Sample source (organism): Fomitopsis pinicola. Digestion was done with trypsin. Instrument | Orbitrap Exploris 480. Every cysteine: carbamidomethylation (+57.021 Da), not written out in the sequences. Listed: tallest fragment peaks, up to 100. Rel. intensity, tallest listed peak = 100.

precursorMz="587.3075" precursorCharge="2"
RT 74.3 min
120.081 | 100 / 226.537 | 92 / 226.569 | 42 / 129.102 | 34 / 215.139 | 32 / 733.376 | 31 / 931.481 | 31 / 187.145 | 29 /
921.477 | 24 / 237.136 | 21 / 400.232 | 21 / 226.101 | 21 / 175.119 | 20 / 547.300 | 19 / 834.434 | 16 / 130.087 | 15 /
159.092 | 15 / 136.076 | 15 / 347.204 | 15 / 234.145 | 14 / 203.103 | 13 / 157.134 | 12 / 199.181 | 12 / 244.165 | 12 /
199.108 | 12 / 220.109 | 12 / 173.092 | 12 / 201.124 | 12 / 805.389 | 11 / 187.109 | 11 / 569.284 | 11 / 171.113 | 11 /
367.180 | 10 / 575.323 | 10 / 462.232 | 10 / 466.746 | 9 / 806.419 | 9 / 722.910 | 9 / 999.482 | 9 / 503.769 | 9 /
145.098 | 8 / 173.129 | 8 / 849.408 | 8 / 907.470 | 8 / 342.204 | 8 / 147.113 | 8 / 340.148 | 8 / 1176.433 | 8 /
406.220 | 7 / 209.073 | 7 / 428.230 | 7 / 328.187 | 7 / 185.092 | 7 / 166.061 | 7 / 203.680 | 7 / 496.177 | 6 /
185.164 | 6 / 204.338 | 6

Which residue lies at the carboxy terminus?
Arginine (R)

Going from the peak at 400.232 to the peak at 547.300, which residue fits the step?
Gap 147.068: phenylalanine (F), residue mass 147.068.

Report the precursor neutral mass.
1172.600 Da, found by subtracting 1.00728 from the m/z and multiplying the difference by 2.

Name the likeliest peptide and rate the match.
ELPTWFPGAR, very high

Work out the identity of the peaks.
{"imm(F)": 120.081, "imm(W)": 159.092, "y1": 175.119, "a2": 215.139, "y4": 400.232, "y5": 547.300, "y6": 733.376, "y7": 834.434, "y8": 931.481}

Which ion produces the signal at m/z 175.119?
m/z 175.119 is identified as y1, representing the last residue (R), charge 1+.

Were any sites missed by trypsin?
Missed sites: 0.

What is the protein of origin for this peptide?
Acetoacetate-CoA ligase (DAEQUDRAFT_755635, A0A165SD11, Daedalea quercina), residues 80 to 89 (other genes whose proteins hold it: 1).